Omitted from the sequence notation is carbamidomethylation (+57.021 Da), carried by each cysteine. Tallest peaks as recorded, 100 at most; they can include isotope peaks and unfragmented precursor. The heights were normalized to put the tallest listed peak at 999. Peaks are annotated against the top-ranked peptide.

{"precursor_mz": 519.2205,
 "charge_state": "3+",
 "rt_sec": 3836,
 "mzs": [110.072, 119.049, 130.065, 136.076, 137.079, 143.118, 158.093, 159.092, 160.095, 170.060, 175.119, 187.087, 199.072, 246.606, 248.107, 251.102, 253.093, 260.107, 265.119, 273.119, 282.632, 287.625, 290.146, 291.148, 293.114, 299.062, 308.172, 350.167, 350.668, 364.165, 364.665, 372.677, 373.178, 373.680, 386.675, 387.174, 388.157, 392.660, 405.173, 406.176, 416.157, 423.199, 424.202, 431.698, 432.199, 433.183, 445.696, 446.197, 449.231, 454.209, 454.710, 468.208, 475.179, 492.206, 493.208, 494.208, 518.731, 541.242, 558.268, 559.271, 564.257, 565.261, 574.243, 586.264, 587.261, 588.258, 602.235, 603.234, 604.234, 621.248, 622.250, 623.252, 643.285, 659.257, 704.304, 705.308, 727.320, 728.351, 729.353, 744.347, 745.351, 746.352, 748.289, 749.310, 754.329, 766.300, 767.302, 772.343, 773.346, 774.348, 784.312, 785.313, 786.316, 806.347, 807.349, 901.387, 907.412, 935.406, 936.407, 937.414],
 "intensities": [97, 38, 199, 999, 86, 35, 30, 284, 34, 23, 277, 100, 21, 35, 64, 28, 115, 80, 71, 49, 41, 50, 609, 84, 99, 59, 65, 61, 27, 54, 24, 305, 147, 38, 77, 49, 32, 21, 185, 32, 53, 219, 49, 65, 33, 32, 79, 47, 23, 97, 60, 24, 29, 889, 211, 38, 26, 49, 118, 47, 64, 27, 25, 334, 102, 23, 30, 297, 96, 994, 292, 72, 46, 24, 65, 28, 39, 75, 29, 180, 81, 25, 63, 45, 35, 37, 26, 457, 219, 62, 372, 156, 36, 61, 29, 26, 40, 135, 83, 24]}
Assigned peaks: 136.08 -> Y immonium, 621.25 -> y5, 492.21 -> y4, 290.15 -> y2, 772.34 -> b6, 784.31 -> y6, 586.26 -> b5, 603.23 -> y5-H2O, 622.25 -> y5 iso1, 159.09 -> W immonium, 175.12 -> y1, 423.20 -> b4, 773.35 -> b6 iso1, 493.21 -> y4 iso1, 405.17 -> y3, 744.35 -> a6, 785.31 -> y6 iso1, 935.41 -> b7, 558.27 -> a5, 253.09 -> internal-HD, 293.11 -> internal-YE, 110.07 -> H immonium, 604.23 -> y5-H2O iso1, 137.08 -> Y immonium iso1, 291.15 -> y2 iso1, 936.41 -> b7 iso1, 745.35 -> a6 iso1, 386.68 -> b6 2+, 623.25 -> y5 iso2, 265.12 -> internal-YE-CO, 308.17 -> b3, 774.35 -> b6 iso2, 416.16 -> internal-HDY, 424.20 -> b4 iso1, 387.17 -> b6 2+ iso1, 273.12 -> y2-NH3, 559.27 -> a5 iso1, 907.41 -> a7, 494.21 -> y4 iso2, 766.30 -> y6-H2O, 786.32 -> y6 iso2, 246.61 -> y4 2+, 143.12 -> a2, 754.33 -> b6-H2O, 160.10 -> W immonium iso1, 406.18 -> y3 iso1, 158.09 -> y1-NH3, 602.24 -> internal-HDYW, 475.18 -> y4-NH3, 767.30 -> y6-H2O iso1, 746.35 -> a6 iso2, 937.41 -> b7 iso2, 468.21 -> b7 2+, 392.66 -> y6 2+
Best hit: GLHDYWYESDDR (0.99)
Modifications: none
Molecular formula: C69H90N18O24
Precursor error: +1.4 ppm
Explained intensity: 77%
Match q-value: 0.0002
Measured neutral mass: 1554.640 Da

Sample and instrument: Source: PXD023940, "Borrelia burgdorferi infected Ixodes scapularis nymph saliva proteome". Sample conditions: organism: Ixodes scapularis; material: saliva. Digestion protease: trypsin. Mass spectrometer: Q Exactive.